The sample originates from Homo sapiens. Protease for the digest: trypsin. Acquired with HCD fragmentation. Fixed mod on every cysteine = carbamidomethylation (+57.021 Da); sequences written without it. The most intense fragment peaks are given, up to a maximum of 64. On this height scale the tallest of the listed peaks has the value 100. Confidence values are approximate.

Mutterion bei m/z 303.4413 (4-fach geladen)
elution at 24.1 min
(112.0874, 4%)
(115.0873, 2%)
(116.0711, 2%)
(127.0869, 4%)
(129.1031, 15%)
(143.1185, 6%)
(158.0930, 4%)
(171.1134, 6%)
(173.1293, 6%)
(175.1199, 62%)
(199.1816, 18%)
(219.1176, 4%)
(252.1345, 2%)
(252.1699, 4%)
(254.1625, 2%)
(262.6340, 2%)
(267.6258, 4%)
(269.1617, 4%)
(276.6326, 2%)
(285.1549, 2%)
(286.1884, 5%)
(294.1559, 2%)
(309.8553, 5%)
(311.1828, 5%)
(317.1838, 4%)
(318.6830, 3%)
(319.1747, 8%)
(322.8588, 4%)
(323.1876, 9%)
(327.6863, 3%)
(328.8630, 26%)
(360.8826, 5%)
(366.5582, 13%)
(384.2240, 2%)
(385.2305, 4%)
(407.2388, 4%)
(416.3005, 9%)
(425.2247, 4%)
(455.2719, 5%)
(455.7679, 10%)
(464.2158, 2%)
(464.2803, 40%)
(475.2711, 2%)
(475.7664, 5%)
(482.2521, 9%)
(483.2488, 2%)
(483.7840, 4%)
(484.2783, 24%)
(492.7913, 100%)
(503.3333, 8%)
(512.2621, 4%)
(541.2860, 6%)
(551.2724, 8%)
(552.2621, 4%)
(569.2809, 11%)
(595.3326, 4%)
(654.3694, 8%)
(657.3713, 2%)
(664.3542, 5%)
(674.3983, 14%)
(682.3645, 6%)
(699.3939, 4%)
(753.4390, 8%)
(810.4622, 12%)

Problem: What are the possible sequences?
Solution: {"LLGPRGNSLKR": "99%"}

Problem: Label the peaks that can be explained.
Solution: 492.7913 = y9(2+), 175.1199 = y1, 464.2803 = y8(2+), 328.8630 = y9(3+), 484.2783 = y9-NH3(2+), 199.1816 = a2, 674.3983 = y6, 366.5582 = y10(3+), 455.7679 = y8-NH3(2+), 416.3005 = y3, 503.3333 = y4, 143.1185 = internal LG-CO, 171.1134 = internal LG, 286.1884 = y2-NH3, 311.1828 = internal GPR, 309.8553 = y8(3+), 455.2719 = y8-H2O(2+), 158.0930 = y1-NH3, 483.7840 = y9-H2O(2+), 252.1699 = y4(2+), 407.2388 = y7-NH3(2+), 112.0874 = immonium R-NH3, 425.2247 = internal PRGN, 512.2621 = internal PRGNS, 657.3713 = y6-NH3, 254.1625 = internal PR

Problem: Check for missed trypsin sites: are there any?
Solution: 2, C-terminal to R5 and K10.

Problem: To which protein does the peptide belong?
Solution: KH domain-containing, RNA-binding, signal transduction-associated protein 2 (KHDRBS2, Q5VWX1), residues 80 to 90 (other genes whose proteins hold it: 1).

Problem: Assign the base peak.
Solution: The peak at m/z 492.7913 is the ion y9(2+), which here means the last 9 residues (GPRGNSLKR), charge 2+.